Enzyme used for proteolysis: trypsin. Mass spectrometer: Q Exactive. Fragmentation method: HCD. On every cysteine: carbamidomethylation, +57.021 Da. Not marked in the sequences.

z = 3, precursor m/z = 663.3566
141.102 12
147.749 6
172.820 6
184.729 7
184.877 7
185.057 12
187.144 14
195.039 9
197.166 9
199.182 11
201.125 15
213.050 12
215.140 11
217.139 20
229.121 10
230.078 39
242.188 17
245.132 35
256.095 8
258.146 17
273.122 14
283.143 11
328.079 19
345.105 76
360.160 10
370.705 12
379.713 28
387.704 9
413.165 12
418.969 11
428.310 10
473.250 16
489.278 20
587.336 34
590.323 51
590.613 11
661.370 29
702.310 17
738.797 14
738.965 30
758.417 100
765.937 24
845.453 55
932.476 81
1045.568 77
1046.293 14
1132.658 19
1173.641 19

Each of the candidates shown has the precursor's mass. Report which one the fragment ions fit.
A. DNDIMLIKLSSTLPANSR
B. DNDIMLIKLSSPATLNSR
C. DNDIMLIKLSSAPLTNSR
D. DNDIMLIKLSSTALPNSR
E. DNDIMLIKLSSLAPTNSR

B (DNDIMLIKLSSPATLNSR).

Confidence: secure
Matched peaks: 489.278 = y4+, 590.323 = y5+, 661.370 = y6+, 758.417 = y7+, 379.713 = y7++, 845.453 = y8+, 932.476 = y9+, 1045.568 = y10+, 1173.641 = y11+, 587.336 = y11++, 765.937 = y14++, 230.078 = b2+, 345.105 = b3+, 702.310 = b6+, 370.705 = y7-H2O++, 213.050 = b2-NH3+, 328.079 = b3-NH3+, 187.144 = internal TL-CO, 201.125 = internal LS, 215.140 = internal TL, 217.139 = internal IM-CO, 229.121 = internal DI, 242.188 = internal IK, 245.132 = internal IM, 360.160 = internal DIM